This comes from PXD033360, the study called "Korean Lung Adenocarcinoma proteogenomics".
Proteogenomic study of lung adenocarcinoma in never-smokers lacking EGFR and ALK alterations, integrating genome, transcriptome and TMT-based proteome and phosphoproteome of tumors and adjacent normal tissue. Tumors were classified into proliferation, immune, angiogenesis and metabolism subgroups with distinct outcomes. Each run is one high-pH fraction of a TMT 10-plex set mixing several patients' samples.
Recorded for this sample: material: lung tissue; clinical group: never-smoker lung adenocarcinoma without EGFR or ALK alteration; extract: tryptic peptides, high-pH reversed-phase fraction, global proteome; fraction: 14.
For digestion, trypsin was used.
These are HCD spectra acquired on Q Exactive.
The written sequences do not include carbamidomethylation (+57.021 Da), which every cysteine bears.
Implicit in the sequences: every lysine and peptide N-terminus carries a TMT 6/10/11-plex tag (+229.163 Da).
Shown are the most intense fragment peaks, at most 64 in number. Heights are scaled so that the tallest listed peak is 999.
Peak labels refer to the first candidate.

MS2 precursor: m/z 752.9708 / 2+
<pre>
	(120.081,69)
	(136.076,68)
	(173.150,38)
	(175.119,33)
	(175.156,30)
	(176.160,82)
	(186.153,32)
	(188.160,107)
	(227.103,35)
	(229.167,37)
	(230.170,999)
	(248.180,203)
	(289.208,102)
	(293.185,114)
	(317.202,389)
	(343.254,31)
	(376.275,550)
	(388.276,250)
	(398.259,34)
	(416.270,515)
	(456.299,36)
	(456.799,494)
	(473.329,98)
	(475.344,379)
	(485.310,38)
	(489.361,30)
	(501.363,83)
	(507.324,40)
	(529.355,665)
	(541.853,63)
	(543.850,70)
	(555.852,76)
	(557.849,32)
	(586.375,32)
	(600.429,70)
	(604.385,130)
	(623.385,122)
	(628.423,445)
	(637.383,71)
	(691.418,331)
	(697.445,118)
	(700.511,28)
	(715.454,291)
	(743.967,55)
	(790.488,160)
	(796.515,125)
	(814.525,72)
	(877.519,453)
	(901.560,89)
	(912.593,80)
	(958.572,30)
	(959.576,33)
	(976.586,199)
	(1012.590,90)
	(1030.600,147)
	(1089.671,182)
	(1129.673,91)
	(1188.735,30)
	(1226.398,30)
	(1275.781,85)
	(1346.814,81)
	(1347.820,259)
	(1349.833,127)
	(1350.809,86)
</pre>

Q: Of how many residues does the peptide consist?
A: A total of 10 residues.

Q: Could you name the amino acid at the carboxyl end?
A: That is lysine (K).

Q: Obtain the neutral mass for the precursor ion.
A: In daltons, 1503.927, from (m/z − 1.00728) × 2.

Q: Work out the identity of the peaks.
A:
- y1 +K, 376.275
- y2 +V, 475.344
- y3 +E, 604.385
- y4 +S, 691.418
- y5 +V, 790.488
- y6 +S, 877.519
- y7 +V, 976.586
- y8 +L, 1089.671
- y9 +V, 1188.735
- b1 +S, 317.202
- b2 +V, 416.270
- b3 +L, 529.355
- b4 +V, 628.423
- b5 +S, 715.454
- b6 +V, 814.525
- b7 +S, 901.560
- b8 +E, 1030.600
- b9 +V, 1129.673
- y3-H2O, 586.375
- y7-H2O, 958.572
- b2-H2O, 398.259
- b5-H2O, 697.445
- b6-H2O, 796.515
- b8-H2O, 1012.590
- a1, 289.208
- a2, 388.276
- a3, 501.363
- a4, 600.429
- precursor-H2O 2+, 743.967
- cleaved tag, 230.170
- y7-H2O isotope, 959.576

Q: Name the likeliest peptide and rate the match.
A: SVLVSVSEVK [0.99]

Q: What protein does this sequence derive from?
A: Tripartite motif-containing protein 16 (TRIM16, O95361), residues 203 to 212.

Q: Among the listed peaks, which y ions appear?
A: y1, y2, y3, y4, y5, y6, y7, y8 and y9.

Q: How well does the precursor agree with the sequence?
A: Expected m/z 752.9712; deviation -0.5 ppm.

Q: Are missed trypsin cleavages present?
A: No.